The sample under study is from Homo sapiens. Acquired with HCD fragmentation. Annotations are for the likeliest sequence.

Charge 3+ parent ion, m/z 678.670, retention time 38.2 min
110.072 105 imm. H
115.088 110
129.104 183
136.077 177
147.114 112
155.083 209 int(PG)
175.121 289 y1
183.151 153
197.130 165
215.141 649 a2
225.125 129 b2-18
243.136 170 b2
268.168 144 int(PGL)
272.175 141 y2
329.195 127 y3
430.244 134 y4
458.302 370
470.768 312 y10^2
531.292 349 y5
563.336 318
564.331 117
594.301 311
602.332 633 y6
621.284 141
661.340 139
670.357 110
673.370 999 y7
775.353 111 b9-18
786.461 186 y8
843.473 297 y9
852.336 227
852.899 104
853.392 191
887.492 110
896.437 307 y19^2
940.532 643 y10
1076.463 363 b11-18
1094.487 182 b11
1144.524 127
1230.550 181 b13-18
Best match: ELGGGGHQGWDPGLAATTGPR, secure, 99%
Modifications: none
Taxon: Homo sapiens